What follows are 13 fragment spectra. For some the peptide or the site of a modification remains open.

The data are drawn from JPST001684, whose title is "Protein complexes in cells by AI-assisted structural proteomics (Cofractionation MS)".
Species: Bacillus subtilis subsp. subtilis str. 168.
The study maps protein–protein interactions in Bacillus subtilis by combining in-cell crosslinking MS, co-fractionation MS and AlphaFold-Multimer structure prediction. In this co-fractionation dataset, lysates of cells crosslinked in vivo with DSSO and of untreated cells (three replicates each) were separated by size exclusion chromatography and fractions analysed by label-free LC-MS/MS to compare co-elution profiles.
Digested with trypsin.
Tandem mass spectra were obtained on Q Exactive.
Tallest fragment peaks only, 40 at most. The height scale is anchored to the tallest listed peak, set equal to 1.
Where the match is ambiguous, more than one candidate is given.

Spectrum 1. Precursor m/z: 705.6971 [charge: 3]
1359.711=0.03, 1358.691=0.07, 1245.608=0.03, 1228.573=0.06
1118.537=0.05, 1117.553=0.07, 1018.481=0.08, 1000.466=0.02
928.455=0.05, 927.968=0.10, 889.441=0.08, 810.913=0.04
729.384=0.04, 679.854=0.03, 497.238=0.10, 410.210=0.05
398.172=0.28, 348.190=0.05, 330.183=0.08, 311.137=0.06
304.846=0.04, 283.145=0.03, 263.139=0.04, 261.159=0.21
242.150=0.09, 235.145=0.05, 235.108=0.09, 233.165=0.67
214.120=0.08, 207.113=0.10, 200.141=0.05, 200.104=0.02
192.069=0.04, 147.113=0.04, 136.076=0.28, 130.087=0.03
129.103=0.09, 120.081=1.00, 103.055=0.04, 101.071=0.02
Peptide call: FLSFYVIQVEGKDEQANK
Confidence in the match: 99%
Bonds covered: 11 of 17 | Protein: Uncharacterized protein YetN (yetN, O06490) | Residues: 7-24
Assigned peaks:
1359.711=0.03 (unassigned), 1358.691=0.07 (y12), 1245.608=0.03 (y11), 1228.573=0.06 (y11-NH3)
1118.537=0.05 (unassigned), 1117.553=0.07 (y10), 1018.481=0.08 (y9), 1000.466=0.02 (y9-H2O)
928.455=0.05 (unassigned), 927.968=0.10 (b16++), 889.441=0.08 (y8), 810.913=0.04 (y14++)
729.384=0.04 (y13++), 679.854=0.03 (y12++), 497.238=0.10 (internal SFYV), 410.210=0.05 (internal FYV)
398.172=0.28 (internal SFY), 348.190=0.05 (b3), 330.183=0.08 (b3-H2O), 311.137=0.06 (internal FY)
304.846=0.04 (unassigned), 283.145=0.03 (internal FY-CO), 263.139=0.04 (internal YV), 261.159=0.21 (b2)
242.150=0.09 (internal IQ), 235.145=0.05 (internal YV-CO), 235.108=0.09 (internal SF), 233.165=0.67 (a2)
214.120=0.08 (unassigned), 207.113=0.10 (internal SF-CO), 200.141=0.05 (unassigned), 200.104=0.02 (internal QA)
192.069=0.04 (unassigned), 147.113=0.04 (y1), 136.076=0.28 (immonium Y), 130.087=0.03 (y1-NH3)
129.103=0.09 (y1-H2O), 120.081=1.00 (immonium F), 103.055=0.04 (unassigned), 101.071=0.02 (immonium Q)

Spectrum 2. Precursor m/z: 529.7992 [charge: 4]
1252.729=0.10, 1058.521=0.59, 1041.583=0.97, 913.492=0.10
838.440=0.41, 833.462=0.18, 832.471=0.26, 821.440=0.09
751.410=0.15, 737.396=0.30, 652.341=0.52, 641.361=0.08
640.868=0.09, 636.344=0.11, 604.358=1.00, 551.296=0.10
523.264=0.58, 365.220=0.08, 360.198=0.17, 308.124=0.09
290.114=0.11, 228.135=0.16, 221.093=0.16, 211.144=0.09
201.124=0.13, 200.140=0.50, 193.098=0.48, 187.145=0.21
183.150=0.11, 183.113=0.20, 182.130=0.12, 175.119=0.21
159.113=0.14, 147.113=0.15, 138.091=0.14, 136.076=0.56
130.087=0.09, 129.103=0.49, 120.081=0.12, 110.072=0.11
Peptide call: KVGDKVEKGEPLVTLYANR
Confidence in the match: 90%
Bonds covered: 6 of 18 | Protein: Pyrimidine-nucleoside phosphorylase (pdp, P39142) | Residues: 383-401
Assigned peaks:
1252.729=0.10 (unassigned), 1058.521=0.59 (unassigned), 1041.583=0.97 (unassigned), 913.492=0.10 (unassigned)
838.440=0.41 (unassigned), 833.462=0.18 (unassigned), 832.471=0.26 (unassigned), 821.440=0.09 (unassigned)
751.410=0.15 (unassigned), 737.396=0.30 (y6), 652.341=0.52 (unassigned), 641.361=0.08 (unassigned)
640.868=0.09 (b12++), 636.344=0.11 (y5), 604.358=1.00 (unassigned), 551.296=0.10 (unassigned)
523.264=0.58 (y4), 365.220=0.08 (unassigned), 360.198=0.17 (y3), 308.124=0.09 (unassigned)
290.114=0.11 (unassigned), 228.135=0.16 (unassigned), 221.093=0.16 (unassigned), 211.144=0.09 (b2-NH3)
201.124=0.13 (unassigned), 200.140=0.50 (unassigned), 193.098=0.48 (unassigned), 187.145=0.21 (unassigned)
183.150=0.11 (unassigned), 183.113=0.20 (unassigned), 182.130=0.12 (unassigned), 175.119=0.21 (y1)
159.113=0.14 (unassigned), 147.113=0.15 (unassigned), 138.091=0.14 (unassigned), 136.076=0.56 (immonium Y)
130.087=0.09 (unassigned), 129.103=0.49 (unassigned), 120.081=0.12 (unassigned), 110.072=0.11 (unassigned)

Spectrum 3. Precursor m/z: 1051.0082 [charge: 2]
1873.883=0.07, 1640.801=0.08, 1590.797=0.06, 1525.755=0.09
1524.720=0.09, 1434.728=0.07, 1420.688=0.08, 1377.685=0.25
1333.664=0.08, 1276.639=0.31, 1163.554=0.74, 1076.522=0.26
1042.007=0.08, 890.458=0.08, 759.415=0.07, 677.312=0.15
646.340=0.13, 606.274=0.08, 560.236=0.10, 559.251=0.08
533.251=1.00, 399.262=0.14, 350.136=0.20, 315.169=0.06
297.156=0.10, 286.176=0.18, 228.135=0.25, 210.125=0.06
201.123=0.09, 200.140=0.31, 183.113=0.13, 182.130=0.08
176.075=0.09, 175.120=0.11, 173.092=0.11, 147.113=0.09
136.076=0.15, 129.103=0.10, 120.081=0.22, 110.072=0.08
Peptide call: QVSFDFTISGEMLLPC[+71.0371]SR
Confidence in the match: 45%
Alternative assignments: QVSFDFTISGEMILPC[+71.0371]SR (confidence 45%)
I/L variants: identical fragment masses.
Assigned peaks, assuming the first:
1873.883=0.07 (y16), 1640.801=0.08 (unassigned), 1590.797=0.06 (unassigned), 1525.755=0.09 (unassigned)
1524.720=0.09 (unassigned), 1434.728=0.07 (unassigned), 1420.688=0.08 (unassigned), 1377.685=0.25 (y12)
1333.664=0.08 (unassigned), 1276.639=0.31 (y11), 1163.554=0.74 (y10), 1076.522=0.26 (y9)
1042.007=0.08 (p-H2O++), 890.458=0.08 (y7), 759.415=0.07 (y6), 677.312=0.15 (unassigned)
646.340=0.13 (y5), 606.274=0.08 (unassigned), 560.236=0.10 (b5-NH3), 559.251=0.08 (b5-H2O)
533.251=1.00 (y4), 399.262=0.14 (unassigned), 350.136=0.20 (internal SFD), 315.169=0.06 (b3)
297.156=0.10 (b3-H2O), 286.176=0.18 (unassigned), 228.135=0.25 (b2), 210.125=0.06 (b2-H2O)
201.123=0.09 (internal IS), 200.140=0.31 (a2), 183.113=0.13 (internal IS-H2O), 182.130=0.08 (unassigned)
176.075=0.09 (unassigned), 175.120=0.11 (y1), 173.092=0.11 (unassigned), 147.113=0.09 (unassigned)
136.076=0.15 (unassigned), 129.103=0.10 (unassigned), 120.081=0.22 (immonium F), 110.072=0.08 (unassigned)

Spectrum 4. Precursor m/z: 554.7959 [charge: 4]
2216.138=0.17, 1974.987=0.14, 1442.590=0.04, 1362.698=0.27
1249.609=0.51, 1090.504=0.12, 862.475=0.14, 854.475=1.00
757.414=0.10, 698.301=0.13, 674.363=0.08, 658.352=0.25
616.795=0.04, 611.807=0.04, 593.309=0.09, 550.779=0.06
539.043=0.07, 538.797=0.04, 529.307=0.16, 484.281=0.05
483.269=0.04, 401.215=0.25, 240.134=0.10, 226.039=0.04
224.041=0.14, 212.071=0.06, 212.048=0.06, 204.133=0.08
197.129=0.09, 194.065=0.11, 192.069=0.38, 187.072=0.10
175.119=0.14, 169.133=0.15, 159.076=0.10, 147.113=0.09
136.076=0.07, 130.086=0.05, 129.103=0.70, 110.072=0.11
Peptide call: KIHINM[Oxidation]HGSSGALPVEKPER
Confidence in the match: 90%
Bonds covered: 8 of 19 | Protein: Sucrose-6-phosphate hydrolase (sacA, P07819) | Residues: 351-370
Assigned peaks:
2216.138=0.17 (unassigned), 1974.987=0.14 (y18), 1442.590=0.04 (unassigned), 1362.698=0.27 (b13)
1249.609=0.51 (b12), 1090.504=0.12 (unassigned), 862.475=0.14 (unassigned), 854.475=1.00 (y7)
757.414=0.10 (y6), 698.301=0.13 (unassigned), 674.363=0.08 (unassigned), 658.352=0.25 (y5)
616.795=0.04 (b12-NH3++), 611.807=0.04 (unassigned), 593.309=0.09 (unassigned), 550.779=0.06 (unassigned)
539.043=0.07 (unassigned), 538.797=0.04 (p-CH4SO++++), 529.307=0.16 (y4), 484.281=0.05 (y8++)
483.269=0.04 (unassigned), 401.215=0.25 (y3), 240.134=0.10 (unassigned), 226.039=0.04 (unassigned)
224.041=0.14 (unassigned), 212.071=0.06 (unassigned), 212.048=0.06 (unassigned), 204.133=0.08 (unassigned)
197.129=0.09 (internal PV), 194.065=0.11 (unassigned), 192.069=0.38 (unassigned), 187.072=0.10 (unassigned)
175.119=0.14 (y1), 169.133=0.15 (internal PV-CO), 159.076=0.10 (unassigned), 147.113=0.09 (unassigned)
136.076=0.07 (unassigned), 130.086=0.05 (unassigned), 129.103=0.70 (unassigned), 110.072=0.11 (immonium H)

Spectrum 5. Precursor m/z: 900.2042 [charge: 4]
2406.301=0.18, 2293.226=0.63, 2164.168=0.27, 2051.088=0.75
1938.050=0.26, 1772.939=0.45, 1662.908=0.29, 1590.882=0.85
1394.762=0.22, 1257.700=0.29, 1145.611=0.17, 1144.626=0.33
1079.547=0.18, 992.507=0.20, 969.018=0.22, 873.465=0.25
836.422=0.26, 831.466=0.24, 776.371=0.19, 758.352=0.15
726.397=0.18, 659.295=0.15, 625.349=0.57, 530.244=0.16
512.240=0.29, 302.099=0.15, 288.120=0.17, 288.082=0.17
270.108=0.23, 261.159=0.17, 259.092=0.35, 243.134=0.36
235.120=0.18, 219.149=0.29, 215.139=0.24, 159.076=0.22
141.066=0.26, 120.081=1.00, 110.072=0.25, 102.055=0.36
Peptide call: GTEELFVDGDEIELNFQAPVHLSALFTPHLMK
Confidence in the match: 99%
Bonds covered: 16 of 31 | Protein: Uncharacterized oxidoreductase DltE (dltE, P39577) | Residues: 97-128
Assigned peaks:
2406.301=0.18 (y21), 2293.226=0.63 (y20), 2164.168=0.27 (y19), 2051.088=0.75 (y18)
1938.050=0.26 (unassigned), 1772.939=0.45 (y16-NH3), 1662.908=0.29 (unassigned), 1590.882=0.85 (y14)
1394.762=0.22 (y12), 1257.700=0.29 (y11), 1145.611=0.17 (unassigned), 1144.626=0.33 (y10)
1079.547=0.18 (unassigned), 992.507=0.20 (unassigned), 969.018=0.22 (y17++), 873.465=0.25 (y7)
836.422=0.26 (unassigned), 831.466=0.24 (y15++), 776.371=0.19 (unassigned), 758.352=0.15 (unassigned)
726.397=0.18 (y6), 659.295=0.15 (b6-H2O), 625.349=0.57 (y5), 530.244=0.16 (b5)
512.240=0.29 (b5-H2O), 302.099=0.15 (internal GDE), 288.120=0.17 (b3), 288.082=0.17 (internal DGD)
270.108=0.23 (b3-H2O), 261.159=0.17 (internal LF), 259.092=0.35 (internal EE), 243.134=0.36 (internal EL)
235.120=0.18 (internal PH), 219.149=0.29 (unassigned), 215.139=0.24 (internal EL-CO), 159.076=0.22 (b2)
141.066=0.26 (b2-H2O), 120.081=1.00 (immonium F), 110.072=0.25 (immonium H), 102.055=0.36 (immonium E)

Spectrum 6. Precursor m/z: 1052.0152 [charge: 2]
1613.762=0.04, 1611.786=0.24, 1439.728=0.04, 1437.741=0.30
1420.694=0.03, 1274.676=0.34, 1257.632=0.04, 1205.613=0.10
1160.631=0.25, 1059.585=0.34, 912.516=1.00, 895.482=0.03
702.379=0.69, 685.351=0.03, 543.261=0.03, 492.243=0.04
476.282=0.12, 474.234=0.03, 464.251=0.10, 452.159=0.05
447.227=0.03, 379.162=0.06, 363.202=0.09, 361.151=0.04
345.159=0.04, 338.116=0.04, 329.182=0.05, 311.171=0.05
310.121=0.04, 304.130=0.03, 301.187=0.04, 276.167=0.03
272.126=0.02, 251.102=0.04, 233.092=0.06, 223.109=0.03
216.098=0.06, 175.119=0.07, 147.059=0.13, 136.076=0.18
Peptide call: YSAGLC[+71.0371]YNTFPIPELSTR
Confidence in the match: 90%
Protein: DNA methyltransferase A (dnmA, O31504) | Residues: 786-803
Assigned peaks:
1613.762=0.04 (unassigned), 1611.786=0.24 (y13), 1439.728=0.04 (unassigned), 1437.741=0.30 (y12)
1420.694=0.03 (unassigned), 1274.676=0.34 (y11), 1257.632=0.04 (unassigned), 1205.613=0.10 (unassigned)
1160.631=0.25 (y10), 1059.585=0.34 (y9), 912.516=1.00 (y8), 895.482=0.03 (y8-NH3)
702.379=0.69 (y6), 685.351=0.03 (y6-NH3), 543.261=0.03 (unassigned), 492.243=0.04 (b5)
476.282=0.12 (y4), 474.234=0.03 (b5-H2O), 464.251=0.10 (a5), 452.159=0.05 (internal C[+71.0371]YN)
447.227=0.03 (unassigned), 379.162=0.06 (b4), 363.202=0.09 (y3), 361.151=0.04 (b4-H2O)
345.159=0.04 (internal GLC[+71.0371]), 338.116=0.04 (internal C[+71.0371]Y), 329.182=0.05 (internal SAGL), 311.171=0.05 (unassigned)
310.121=0.04 (internal C[+71.0371]Y-CO), 304.130=0.03 (b3-H2O), 301.187=0.04 (unassigned), 276.167=0.03 (y2)
272.126=0.02 (unassigned), 251.102=0.04 (b2), 233.092=0.06 (b2-H2O), 223.109=0.03 (a2)
216.098=0.06 (internal NT), 175.119=0.07 (y1), 147.059=0.13 (unassigned), 136.076=0.18 (immonium Y)

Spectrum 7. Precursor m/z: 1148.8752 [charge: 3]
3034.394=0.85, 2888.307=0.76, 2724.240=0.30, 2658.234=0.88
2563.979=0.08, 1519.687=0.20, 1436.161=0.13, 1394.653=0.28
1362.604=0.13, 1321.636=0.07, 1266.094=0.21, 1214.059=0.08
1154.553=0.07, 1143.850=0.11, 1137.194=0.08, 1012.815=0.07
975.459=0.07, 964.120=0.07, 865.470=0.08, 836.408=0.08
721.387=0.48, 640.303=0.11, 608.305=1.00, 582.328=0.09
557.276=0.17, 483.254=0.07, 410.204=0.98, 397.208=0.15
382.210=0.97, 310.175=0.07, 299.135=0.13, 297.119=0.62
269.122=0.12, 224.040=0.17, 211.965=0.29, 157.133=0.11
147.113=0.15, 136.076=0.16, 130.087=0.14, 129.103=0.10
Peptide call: [-17.0265]-QNAIFTEGASHENIGRIEENLQC[+71.0371]DLPNSYK
Confidence in the match: 90%
Protein: Immunity protein YobK (yobK, O34596) | Residues: 15-44
Assigned peaks:
3034.394=0.85 (unassigned), 2888.307=0.76 (y25), 2724.240=0.30 (b24), 2658.234=0.88 (y23)
2563.979=0.08 (unassigned), 1519.687=0.20 (unassigned), 1436.161=0.13 (y25-NH3++), 1394.653=0.28 (unassigned)
1362.604=0.13 (b24++), 1321.636=0.07 (unassigned), 1266.094=0.21 (unassigned), 1214.059=0.08 (unassigned)
1154.553=0.07 (unassigned), 1143.850=0.11 (unassigned), 1137.194=0.08 (unassigned), 1012.815=0.07 (unassigned)
975.459=0.07 (y16++), 964.120=0.07 (unassigned), 865.470=0.08 (unassigned), 836.408=0.08 (y7)
721.387=0.48 (y6), 640.303=0.11 (b6-H2O), 608.305=1.00 (y5), 582.328=0.09 (unassigned)
557.276=0.17 (b5), 483.254=0.07 (unassigned), 410.204=0.98 (b4), 397.208=0.15 (y3)
382.210=0.97 (a4), 310.175=0.07 (y2), 299.135=0.13 (internal PNS), 297.119=0.62 (b3)
269.122=0.12 (a3), 224.040=0.17 (unassigned), 211.965=0.29 (unassigned), 157.133=0.11 (unassigned)
147.113=0.15 (y1), 136.076=0.16 (immonium Y), 130.087=0.14 (y1-NH3), 129.103=0.10 (y1-H2O)

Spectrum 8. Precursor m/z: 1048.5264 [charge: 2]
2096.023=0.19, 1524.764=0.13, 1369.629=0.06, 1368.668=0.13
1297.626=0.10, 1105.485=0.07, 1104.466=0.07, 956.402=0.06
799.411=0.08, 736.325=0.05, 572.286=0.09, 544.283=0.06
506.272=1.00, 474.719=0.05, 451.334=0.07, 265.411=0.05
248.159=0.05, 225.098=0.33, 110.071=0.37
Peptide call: HSSFLGVASELVTFDPAYR
Confidence in the match: 90%
Bonds covered: 5 of 18 | Protein: Chromosome partition protein Smc (smc, P51834) | Residues: 596-614
Assigned peaks:
2096.023=0.19 (unassigned), 1524.764=0.13 (y14), 1369.629=0.06 (unassigned), 1368.668=0.13 (y12)
1297.626=0.10 (y11), 1105.485=0.07 (unassigned), 1104.466=0.07 (unassigned), 956.402=0.06 (unassigned)
799.411=0.08 (b8), 736.325=0.05 (unassigned), 572.286=0.09 (b5), 544.283=0.06 (a5)
506.272=1.00 (y4), 474.719=0.05 (unassigned), 451.334=0.07 (unassigned), 265.411=0.05 (unassigned)
248.159=0.05 (unassigned), 225.098=0.33 (b2), 110.071=0.37 (immonium H)

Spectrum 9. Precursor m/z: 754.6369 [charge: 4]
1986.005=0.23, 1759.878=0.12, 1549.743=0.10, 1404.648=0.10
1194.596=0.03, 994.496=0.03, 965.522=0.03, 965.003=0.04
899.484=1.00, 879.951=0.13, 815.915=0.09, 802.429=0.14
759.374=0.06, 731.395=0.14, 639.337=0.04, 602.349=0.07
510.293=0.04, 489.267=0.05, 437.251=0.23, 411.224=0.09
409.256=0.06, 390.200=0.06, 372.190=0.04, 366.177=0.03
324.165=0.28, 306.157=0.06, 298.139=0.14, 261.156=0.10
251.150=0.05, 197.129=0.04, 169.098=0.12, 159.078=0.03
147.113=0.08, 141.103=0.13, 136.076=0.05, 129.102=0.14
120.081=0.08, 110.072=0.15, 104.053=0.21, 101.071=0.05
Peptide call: VSHLPDDQFLDHIIQLGGMPAELVENK
Confidence in the match: 99%
Bonds covered: 16 of 26 | Protein: Surfactin synthase thioesterase subunit (srfAD, Q08788) | Residues: 124-150
Assigned peaks:
1986.005=0.23 (b18), 1759.878=0.12 (unassigned), 1549.743=0.10 (unassigned), 1404.648=0.10 (b12)
1194.596=0.03 (unassigned), 994.496=0.03 (unassigned), 965.522=0.03 (unassigned), 965.003=0.04 (b17++)
899.484=1.00 (y8), 879.951=0.13 (b15++), 815.915=0.09 (b14++), 802.429=0.14 (y7)
759.374=0.06 (b13++), 731.395=0.14 (y6), 639.337=0.04 (internal PAELVE), 602.349=0.07 (y5)
510.293=0.04 (internal PAELV), 489.267=0.05 (y4), 437.251=0.23 (b4), 411.224=0.09 (internal PAEL)
409.256=0.06 (a4), 390.200=0.06 (y3), 372.190=0.04 (y3-H2O), 366.177=0.03 (internal LDH)
324.165=0.28 (b3), 306.157=0.06 (b3-H2O), 298.139=0.14 (internal PAE), 261.156=0.10 (y2)
251.150=0.05 (internal HL), 197.129=0.04 (unassigned), 169.098=0.12 (b2-H2O), 159.078=0.03 (unassigned)
147.113=0.08 (y1), 141.103=0.13 (unassigned), 136.076=0.05 (unassigned), 129.102=0.14 (y1-H2O)
120.081=0.08 (immonium F), 110.072=0.15 (immonium H), 104.053=0.21 (immonium M), 101.071=0.05 (immonium Q)

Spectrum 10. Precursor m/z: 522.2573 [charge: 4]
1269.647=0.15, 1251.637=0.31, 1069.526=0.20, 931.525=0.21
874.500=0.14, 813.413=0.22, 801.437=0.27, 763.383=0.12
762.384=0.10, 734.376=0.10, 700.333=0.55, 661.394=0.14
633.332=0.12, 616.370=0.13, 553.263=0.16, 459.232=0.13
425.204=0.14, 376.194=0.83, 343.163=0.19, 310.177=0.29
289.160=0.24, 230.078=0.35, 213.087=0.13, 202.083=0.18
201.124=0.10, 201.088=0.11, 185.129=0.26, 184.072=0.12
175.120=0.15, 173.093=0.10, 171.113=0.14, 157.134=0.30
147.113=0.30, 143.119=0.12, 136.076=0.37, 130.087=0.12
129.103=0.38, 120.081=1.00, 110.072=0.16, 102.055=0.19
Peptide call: IAETEKYPHVTFFM[Oxidation]SGGR
Confidence in the match: 90%
Bonds covered: 6 of 17 | Protein: 2,3-bisphosphoglycerate-independent phosphoglycerate mutase (gpmI, P39773) | Residues: 331-348
Assigned peaks:
1269.647=0.15 (b11), 1251.637=0.31 (b11-H2O), 1069.526=0.20 (b9), 931.525=0.21 (unassigned)
874.500=0.14 (unassigned), 813.413=0.22 (unassigned), 801.437=0.27 (unassigned), 763.383=0.12 (unassigned)
762.384=0.10 (unassigned), 734.376=0.10 (unassigned), 700.333=0.55 (unassigned), 661.394=0.14 (unassigned)
633.332=0.12 (unassigned), 616.370=0.13 (unassigned), 553.263=0.16 (unassigned), 459.232=0.13 (y5-CH4SO)
425.204=0.14 (unassigned), 376.194=0.83 (y4), 343.163=0.19 (unassigned), 310.177=0.29 (unassigned)
289.160=0.24 (y3), 230.078=0.35 (unassigned), 213.087=0.13 (unassigned), 202.083=0.18 (internal SGG)
201.124=0.10 (internal VT), 201.088=0.11 (internal AE), 185.129=0.26 (b2), 184.072=0.12 (internal SGG-H2O)
175.120=0.15 (y1), 173.093=0.10 (internal AE-CO), 171.113=0.14 (unassigned), 157.134=0.30 (a2)
147.113=0.30 (unassigned), 143.119=0.12 (unassigned), 136.076=0.37 (immonium Y), 130.087=0.12 (unassigned)
129.103=0.38 (unassigned), 120.081=1.00 (immonium F), 110.072=0.16 (immonium H), 102.055=0.19 (immonium E)

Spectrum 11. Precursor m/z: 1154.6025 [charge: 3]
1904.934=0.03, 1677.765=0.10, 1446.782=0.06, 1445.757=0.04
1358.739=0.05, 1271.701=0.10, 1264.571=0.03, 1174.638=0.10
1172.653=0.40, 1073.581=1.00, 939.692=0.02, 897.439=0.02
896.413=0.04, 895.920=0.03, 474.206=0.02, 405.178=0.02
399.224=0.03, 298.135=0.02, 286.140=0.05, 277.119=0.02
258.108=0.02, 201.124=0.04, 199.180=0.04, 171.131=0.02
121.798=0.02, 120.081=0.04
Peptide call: SLFDHSGLMFEQIDGIIISSVVPPIMFALER
Confidence in the match: 90%
Bonds covered: 9 of 30 | Protein: Type III pantothenate kinase (coaX, P37564) | Residues: 45-75
Assigned peaks:
1904.934=0.03 (unassigned), 1677.765=0.10 (b15), 1446.782=0.06 (unassigned), 1445.757=0.04 (y13)
1358.739=0.05 (y12), 1271.701=0.10 (y11), 1264.571=0.03 (b11), 1174.638=0.10 (unassigned)
1172.653=0.40 (y10), 1073.581=1.00 (y9), 939.692=0.02 (unassigned), 897.439=0.02 (unassigned)
896.413=0.04 (unassigned), 895.920=0.03 (b16++), 474.206=0.02 (unassigned), 405.178=0.02 (internal FEQ)
399.224=0.03 (internal IDGI), 298.135=0.02 (unassigned), 286.140=0.05 (internal IDG), 277.119=0.02 (internal FE)
258.108=0.02 (internal EQ), 201.124=0.04 (b2), 199.180=0.04 (unassigned), 171.131=0.02 (unassigned)
121.798=0.02 (unassigned), 120.081=0.04 (immonium F)

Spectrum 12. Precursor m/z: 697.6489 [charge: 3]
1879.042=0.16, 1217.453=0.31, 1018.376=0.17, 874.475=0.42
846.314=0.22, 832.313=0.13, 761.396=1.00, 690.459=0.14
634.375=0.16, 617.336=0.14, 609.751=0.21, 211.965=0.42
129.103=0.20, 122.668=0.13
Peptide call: DASREGDDGDQALGSVQGSAR
Confidence in the match: 90%
Bonds covered: 5 of 20 | Protein: Uncharacterized protein YojO (yojO, O31849) | Residues: 305-325
Assigned peaks:
1879.042=0.16 (unassigned), 1217.453=0.31 (b12), 1018.376=0.17 (b10), 874.475=0.42 (y9)
846.314=0.22 (b8), 832.313=0.13 (unassigned), 761.396=1.00 (y8), 690.459=0.14 (unassigned)
634.375=0.16 (unassigned), 617.336=0.14 (y6), 609.751=0.21 (unassigned), 211.965=0.42 (unassigned)
129.103=0.20 (unassigned), 122.668=0.13 (unassigned)

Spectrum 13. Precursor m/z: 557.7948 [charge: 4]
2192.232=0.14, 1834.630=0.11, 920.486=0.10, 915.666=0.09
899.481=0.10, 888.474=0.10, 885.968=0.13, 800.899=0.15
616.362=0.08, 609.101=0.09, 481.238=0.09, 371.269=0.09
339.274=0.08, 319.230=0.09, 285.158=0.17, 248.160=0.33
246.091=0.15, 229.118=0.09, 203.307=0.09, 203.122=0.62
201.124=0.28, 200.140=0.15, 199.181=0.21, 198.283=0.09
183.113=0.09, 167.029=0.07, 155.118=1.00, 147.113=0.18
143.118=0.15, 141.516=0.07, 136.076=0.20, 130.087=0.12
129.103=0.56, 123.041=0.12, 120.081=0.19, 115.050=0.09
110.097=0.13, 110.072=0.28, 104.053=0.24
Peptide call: VMGGIGISHNKVDSLTEIETK
Confidence in the match: 90%
Bonds covered: 5 of 20 | Protein: Flagellar motor switch protein FliM (fliM, P23453) | Residues: 132-152
Assigned peaks:
2192.232=0.14 (unassigned), 1834.630=0.11 (unassigned), 920.486=0.10 (y8), 915.666=0.09 (unassigned)
899.481=0.10 (unassigned), 888.474=0.10 (unassigned), 885.968=0.13 (y16++), 800.899=0.15 (y14++)
616.362=0.08 (unassigned), 609.101=0.09 (unassigned), 481.238=0.09 (unassigned), 371.269=0.09 (unassigned)
339.274=0.08 (unassigned), 319.230=0.09 (unassigned), 285.158=0.17 (internal GGIG), 248.160=0.33 (y2)
246.091=0.15 (internal MGG), 229.118=0.09 (unassigned), 203.307=0.09 (unassigned), 203.122=0.62 (a2)
201.124=0.28 (unassigned), 200.140=0.15 (unassigned), 199.181=0.21 (unassigned), 198.283=0.09 (unassigned)
183.113=0.09 (unassigned), 167.029=0.07 (unassigned), 155.118=1.00 (unassigned), 147.113=0.18 (y1)
143.118=0.15 (unassigned), 141.516=0.07 (unassigned), 136.076=0.20 (unassigned), 130.087=0.12 (y1-NH3)
129.103=0.56 (y1-H2O), 123.041=0.12 (unassigned), 120.081=0.19 (unassigned), 115.050=0.09 (unassigned)
110.097=0.13 (unassigned), 110.072=0.28 (immonium H), 104.053=0.24 (immonium M)